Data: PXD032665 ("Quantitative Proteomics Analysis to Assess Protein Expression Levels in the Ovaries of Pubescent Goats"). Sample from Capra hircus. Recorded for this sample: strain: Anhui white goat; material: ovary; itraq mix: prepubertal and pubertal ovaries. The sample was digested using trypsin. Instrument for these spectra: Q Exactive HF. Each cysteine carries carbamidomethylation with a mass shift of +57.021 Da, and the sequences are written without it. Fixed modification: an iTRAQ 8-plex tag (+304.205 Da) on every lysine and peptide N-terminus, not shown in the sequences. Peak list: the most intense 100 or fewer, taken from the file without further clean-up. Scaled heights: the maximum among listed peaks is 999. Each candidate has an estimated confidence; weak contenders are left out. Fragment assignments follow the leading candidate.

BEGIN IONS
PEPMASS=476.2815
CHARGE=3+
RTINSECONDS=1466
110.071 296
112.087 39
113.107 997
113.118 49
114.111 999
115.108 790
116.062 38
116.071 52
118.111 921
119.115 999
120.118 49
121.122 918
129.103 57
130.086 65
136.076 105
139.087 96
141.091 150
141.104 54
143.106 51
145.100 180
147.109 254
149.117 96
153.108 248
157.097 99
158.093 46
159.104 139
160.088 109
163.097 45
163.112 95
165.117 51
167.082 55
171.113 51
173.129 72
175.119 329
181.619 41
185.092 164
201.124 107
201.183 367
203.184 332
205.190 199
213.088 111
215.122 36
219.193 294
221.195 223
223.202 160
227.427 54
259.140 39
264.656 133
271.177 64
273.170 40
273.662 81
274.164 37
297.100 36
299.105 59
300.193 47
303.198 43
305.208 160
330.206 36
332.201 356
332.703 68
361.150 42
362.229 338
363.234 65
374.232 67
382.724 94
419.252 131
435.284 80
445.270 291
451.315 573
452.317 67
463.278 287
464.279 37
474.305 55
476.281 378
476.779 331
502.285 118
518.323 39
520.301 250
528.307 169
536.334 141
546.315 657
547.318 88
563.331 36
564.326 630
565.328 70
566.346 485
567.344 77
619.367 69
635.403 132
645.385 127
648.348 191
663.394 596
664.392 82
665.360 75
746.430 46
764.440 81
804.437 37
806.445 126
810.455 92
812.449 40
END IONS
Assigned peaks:
- y1, 451.315
- y2, 566.346
- y3^2, 332.201
- y4^2, 382.724
- b1, 362.229
- b2, 463.278
- b3, 564.326
- b4, 663.394
- b5, 764.440
- b2-H2O, 445.270
- b3-H2O, 546.315
- b4-H2O, 645.385
- b5-H2O, 746.430
- a2, 435.284
- a3, 536.334
- a4, 635.403
- p^3, 476.281
- intact tag, 305.208
- tag reporter, 113.107
- tag reporter, 113.118
- tag reporter, 114.111
- tag reporter, 115.108
- tag reporter, 118.111
- tag reporter, 119.115
- tag reporter, 120.118
- tag reporter, 121.122
- y3^2 isotope, 332.703
- b1 isotope, 363.234
- y1 isotope, 452.317
- b2 isotope, 464.279
- b3-H2O isotope, 547.318
- b3 isotope, 565.328
- b4 isotope, 664.392
Interpretation: GTTVTPDK (very high, 99%)
Chemical formula: C48[13C]14H107N15[15N]2O20 | Intensity explained: 61% | Bond coverage: 7 of 7 | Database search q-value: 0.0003 | Protein: Proteasomal ubiquitin receptor ADRM1 (ADRM1, A0A452ERL1) | Protein positions: 35-42 | Neutral mass: 1425.823 Da